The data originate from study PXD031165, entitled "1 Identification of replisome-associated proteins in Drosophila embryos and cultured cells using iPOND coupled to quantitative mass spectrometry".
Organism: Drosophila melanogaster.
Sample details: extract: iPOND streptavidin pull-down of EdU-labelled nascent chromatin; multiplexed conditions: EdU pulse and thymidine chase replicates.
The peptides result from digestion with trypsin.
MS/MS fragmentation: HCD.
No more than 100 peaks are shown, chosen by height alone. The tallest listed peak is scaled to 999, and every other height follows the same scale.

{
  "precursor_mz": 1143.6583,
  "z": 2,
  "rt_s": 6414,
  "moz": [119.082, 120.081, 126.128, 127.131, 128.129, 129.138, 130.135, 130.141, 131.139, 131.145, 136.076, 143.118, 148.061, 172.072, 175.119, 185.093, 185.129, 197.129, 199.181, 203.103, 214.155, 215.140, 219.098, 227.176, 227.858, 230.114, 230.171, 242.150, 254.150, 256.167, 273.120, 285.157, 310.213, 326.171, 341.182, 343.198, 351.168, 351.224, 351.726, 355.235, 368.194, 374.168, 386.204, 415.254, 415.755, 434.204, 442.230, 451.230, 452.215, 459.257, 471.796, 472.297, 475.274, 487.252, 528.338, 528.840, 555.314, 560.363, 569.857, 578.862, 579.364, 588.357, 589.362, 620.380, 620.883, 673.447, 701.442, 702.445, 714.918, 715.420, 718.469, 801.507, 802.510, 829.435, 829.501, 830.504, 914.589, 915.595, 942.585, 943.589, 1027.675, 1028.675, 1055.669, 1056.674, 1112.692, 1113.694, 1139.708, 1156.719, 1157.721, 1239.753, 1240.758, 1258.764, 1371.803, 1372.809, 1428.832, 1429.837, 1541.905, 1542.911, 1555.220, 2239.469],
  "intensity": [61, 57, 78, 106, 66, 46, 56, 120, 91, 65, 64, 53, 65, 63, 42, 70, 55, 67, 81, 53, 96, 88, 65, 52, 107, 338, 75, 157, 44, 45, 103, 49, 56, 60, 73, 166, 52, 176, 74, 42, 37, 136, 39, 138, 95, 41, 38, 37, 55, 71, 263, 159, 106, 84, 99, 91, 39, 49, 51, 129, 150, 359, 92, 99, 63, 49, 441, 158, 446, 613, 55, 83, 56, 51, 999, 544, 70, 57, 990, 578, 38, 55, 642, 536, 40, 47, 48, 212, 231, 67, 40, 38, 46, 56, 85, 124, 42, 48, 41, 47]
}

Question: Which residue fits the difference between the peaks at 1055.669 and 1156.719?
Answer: The residue matching the gap of 101.050 is threonine (T), residue mass 101.048.

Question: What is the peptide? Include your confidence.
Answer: (+229.16)-TGSLLQLITTNGITQLIAAE
Probability correct: 99%

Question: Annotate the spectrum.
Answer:
126.128,tag reporter
127.131,tag reporter
128.129,tag reporter
129.138,tag reporter
130.135,tag reporter
130.141,tag reporter
131.139,tag reporter
131.145,tag reporter
148.061,y1
219.098,y2
230.171,cleaved tag
256.167,int. IAA
273.120,int. TNG
285.157,int. NGI
343.198,int. ITQ
355.235,int. LLQ
374.168,int. TTNG
386.204,int. TNGI
475.274,b3
560.363,a4
588.357,b4
589.362,b4 iso1
673.447,a5
701.442,b5
702.445,b5 iso1
801.507,a6
802.510,a6 iso1
829.501,b6
830.504,b6 iso1
914.589,a7
915.595,a7 iso1
942.585,b7
943.589,b7 iso1
1027.675,a8
1055.669,b8
1056.674,b8 iso1
1156.719,b9
1157.721,b9 iso1
1239.753,b10-18
1240.758,b10-18 iso1
1371.803,b11
1372.809,b11 iso1
1428.832,b12
1429.837,b12 iso1
1541.905,b13
1542.911,b13 iso1

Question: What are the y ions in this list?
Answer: y1 and y2.

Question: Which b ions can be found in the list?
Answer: b3, b4, b5, b6, b7, b8, b9, b11, b12 and b13.

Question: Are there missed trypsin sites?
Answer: Zero.